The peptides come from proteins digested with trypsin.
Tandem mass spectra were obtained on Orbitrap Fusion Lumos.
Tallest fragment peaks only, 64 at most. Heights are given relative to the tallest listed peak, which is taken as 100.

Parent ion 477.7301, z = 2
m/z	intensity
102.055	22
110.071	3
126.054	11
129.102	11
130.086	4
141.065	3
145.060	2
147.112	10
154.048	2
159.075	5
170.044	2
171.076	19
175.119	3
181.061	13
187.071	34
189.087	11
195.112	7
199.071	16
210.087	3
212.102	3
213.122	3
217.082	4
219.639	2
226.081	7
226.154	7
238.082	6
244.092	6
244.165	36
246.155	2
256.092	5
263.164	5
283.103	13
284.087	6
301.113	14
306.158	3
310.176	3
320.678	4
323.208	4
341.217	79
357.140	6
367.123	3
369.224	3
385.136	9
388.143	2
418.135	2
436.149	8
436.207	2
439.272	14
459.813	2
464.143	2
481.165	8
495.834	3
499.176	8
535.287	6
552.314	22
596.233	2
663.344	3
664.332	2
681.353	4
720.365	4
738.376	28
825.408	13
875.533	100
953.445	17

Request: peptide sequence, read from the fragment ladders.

Taking the precursor at m/z 477.7301 with its charge of 2+, we get a neutral mass of 953.446 Da.

y ladder, starting at 19.018 for water plus a proton, read from the C-terminus:
y1 147.112: +128.094 = K
y2 244.165: +97.053 = P
y3 341.217: +97.052 = P
y5 552.314: +211.097 = a gap that fits N + P (order open)
y6 681.353: +129.039 = E
y7 738.376: +57.023 = G
y8 825.408: +87.032 = S
The whole peptide (MH+) lies 129.04 above the last y ion, matching E

Combined: ESGE<211.097>PPK. These steps give only the mass of each gap.

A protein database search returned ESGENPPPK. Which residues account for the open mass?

The gap of 211.097 is NP, calculated 211.096.
The peptide's calculated mass is 953.445 Da.

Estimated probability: 99%
What each peak is: 147.11 y1, 244.17 y2, 341.22 y3, 219.64 y4^2+, 552.31 y5, 681.35 y6, 738.38 y7, 825.41 y8, 217.08 b2, 129.10 y1-18, 130.09 y1-17, 226.15 y2-18, 323.21 y3-18, 535.29 y5-17, 663.34 y6-18, 664.33 y6-17, 720.37 y7-18, 199.07 b2-18, 256.09 b3-18, 385.14 b4-18, 499.18 b5-18, 596.23 b6-18, 102.06 a1, 189.09 a2, 145.06 SG internal, 159.08 GE-28 internal, 187.07 GE internal, 195.11 PP internal, 212.10 NP internal, 226.08 EN-18 internal, 244.09 EN internal, 283.10 GEN-18 internal, 301.11 GEN internal, 388.14 SGEN internal